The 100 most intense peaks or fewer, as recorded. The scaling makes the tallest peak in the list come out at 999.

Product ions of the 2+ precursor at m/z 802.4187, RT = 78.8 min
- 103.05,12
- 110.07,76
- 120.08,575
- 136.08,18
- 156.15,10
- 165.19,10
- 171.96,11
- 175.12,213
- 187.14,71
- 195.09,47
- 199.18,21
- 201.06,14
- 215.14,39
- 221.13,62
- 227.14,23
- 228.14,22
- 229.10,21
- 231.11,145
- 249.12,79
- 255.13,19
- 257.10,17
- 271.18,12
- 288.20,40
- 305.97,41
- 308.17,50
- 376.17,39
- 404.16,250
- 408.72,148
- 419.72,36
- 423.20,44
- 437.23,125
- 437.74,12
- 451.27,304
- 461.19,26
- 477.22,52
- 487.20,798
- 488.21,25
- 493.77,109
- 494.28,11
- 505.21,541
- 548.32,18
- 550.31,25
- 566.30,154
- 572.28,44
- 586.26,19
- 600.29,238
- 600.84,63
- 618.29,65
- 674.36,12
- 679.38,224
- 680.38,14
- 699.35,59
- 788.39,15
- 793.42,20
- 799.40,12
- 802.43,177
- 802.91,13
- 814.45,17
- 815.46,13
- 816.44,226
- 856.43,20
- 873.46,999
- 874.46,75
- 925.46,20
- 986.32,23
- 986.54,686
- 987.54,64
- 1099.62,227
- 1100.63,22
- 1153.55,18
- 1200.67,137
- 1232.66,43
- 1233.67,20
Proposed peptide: EHTHLLQSNQQLR, high
Modifications: none; Calculated mass: 1602.8227 Da; Intensity explained: 55%; Bond coverage: 5 of 12
Ions assigned: 175.12 [y1 +R]; 288.20 [y2 +L]; 873.46 [y7]; 437.23 [y7++]; 986.54 [y8 +L]; 493.77 [y8++]; 1099.62 [y9 +L]; 550.31 [y9++]; 505.21 [b4]; 618.29 [b5 +L]; 271.18 [y2-NH3]; 856.43 [y7-NH3]; 487.20 [b4-H2O]; 600.29 [b5-H2O]; 793.42 [precursor-H2O++]; 110.07 [imm. H]; 437.74 [y7++ isotope]; 488.21 [b4-H2O isotope]; 874.46 [y7 isotope]; 987.54 [y8 isotope]; 1100.63 [y9 isotope]

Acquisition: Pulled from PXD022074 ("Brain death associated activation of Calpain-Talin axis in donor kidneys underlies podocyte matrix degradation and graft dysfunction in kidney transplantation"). The sample under study is from Homo sapiens. Proteolytic enzyme: trypsin. Acquired on Q Exactive HF.